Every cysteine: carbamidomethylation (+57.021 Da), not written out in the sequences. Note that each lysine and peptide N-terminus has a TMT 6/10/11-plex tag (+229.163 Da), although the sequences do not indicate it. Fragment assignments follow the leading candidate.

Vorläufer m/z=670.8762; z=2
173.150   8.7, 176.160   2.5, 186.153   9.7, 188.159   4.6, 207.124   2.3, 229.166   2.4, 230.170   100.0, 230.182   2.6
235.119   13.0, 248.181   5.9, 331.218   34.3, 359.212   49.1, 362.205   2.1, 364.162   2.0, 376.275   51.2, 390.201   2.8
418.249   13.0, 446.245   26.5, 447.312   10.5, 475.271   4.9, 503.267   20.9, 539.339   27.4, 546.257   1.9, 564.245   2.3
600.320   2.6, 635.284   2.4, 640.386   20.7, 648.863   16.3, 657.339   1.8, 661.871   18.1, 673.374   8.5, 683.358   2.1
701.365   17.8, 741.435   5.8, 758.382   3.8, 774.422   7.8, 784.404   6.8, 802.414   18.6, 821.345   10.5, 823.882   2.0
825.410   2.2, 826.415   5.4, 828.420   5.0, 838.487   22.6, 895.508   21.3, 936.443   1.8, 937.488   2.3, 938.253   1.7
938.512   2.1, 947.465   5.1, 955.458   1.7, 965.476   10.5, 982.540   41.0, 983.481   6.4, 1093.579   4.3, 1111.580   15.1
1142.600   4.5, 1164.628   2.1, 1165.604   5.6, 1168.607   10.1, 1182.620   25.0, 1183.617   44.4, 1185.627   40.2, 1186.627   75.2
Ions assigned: 376.275 (y1) | 539.339 (y2) | 640.386 (y3) | 741.435 (y4) | 838.487 (y5) | 895.508 (y6) | 982.540 (y7) | 359.212 (b1) | 446.245 (b2) | 503.267 (b3) | 600.320 (b4) | 701.365 (b5) | 802.414 (b6) | 965.476 (b7) | 683.358 (b5-18) | 784.404 (b6-18) | 947.465 (b7-18) | 331.218 (a1) | 418.249 (a2) | 475.271 (a3) | 673.374 (a5) | 774.422 (a6) | 937.488 (a7) | 661.871 (prec-18^2+) | 230.170 (tag ion)
Putative peptide: ESGPTTYK
Certainty: near certain
Other possibilities: none
PTMs: only the fixed ones; Molecular formula: C54[13C]8H99N11[15N]2O19; Theoretical neutral mass: 1339.7389 Da; Explained intensity: 60%; Backbone bonds with an ion: 7 of 7; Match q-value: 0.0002; Neutral mass: 1339.738 Da

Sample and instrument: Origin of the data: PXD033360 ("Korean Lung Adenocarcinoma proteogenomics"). Derived from Homo sapiens. Conditions of this sample: material: lung tissue; clinical group: never-smoker lung adenocarcinoma without EGFR or ALK alteration; extract: tryptic peptides, high-pH reversed-phase fraction, global proteome; fraction: 9. The protease here was trypsin. The instrument in this experiment was Q Exactive; ions were fragmented by HCD.